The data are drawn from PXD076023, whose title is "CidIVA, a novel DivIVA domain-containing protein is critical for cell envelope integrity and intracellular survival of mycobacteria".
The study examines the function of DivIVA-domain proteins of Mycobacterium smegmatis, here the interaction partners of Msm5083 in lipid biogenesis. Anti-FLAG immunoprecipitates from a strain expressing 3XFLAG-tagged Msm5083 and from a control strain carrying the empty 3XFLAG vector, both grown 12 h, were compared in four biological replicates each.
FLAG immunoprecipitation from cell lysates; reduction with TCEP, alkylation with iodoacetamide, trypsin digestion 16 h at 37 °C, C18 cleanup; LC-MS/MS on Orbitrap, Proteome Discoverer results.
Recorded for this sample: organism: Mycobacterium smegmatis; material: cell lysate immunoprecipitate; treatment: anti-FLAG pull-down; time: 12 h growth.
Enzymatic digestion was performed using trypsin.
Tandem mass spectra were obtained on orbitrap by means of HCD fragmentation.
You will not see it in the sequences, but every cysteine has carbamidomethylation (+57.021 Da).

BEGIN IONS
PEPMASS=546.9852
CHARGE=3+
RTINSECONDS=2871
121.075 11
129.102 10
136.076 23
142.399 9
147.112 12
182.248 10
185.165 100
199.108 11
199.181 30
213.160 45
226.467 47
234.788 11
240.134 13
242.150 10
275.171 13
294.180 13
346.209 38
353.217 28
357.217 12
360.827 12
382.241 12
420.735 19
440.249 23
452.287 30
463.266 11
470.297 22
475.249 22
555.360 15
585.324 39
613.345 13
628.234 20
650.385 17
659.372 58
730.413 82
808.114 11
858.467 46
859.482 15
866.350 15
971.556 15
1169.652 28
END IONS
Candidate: VIASVPTLQALAEAGAK (prob. 99%)
Modifications: none; Calculated monoisotopic mass: 1637.9352 Da; Error: -0.9 ppm; Intensity explained: 69%
Assigned peaks:
147.11 → y1
275.17 → y3
346.21 → y4
475.25 → y5
659.37 → y7
730.41 → y8
858.47 → y9
971.56 → y10
1169.65 → y12
585.32 → y12(2+)
213.16 → b2
470.30 → b5
129.10 → y1-18
420.74 → y9-18(2+)
353.22 → b4-18
452.29 → b5-18
650.39 → b7-18
185.17 → a2
199.11 → internal PT
242.15 → internal LQ
440.25 → internal PTLQ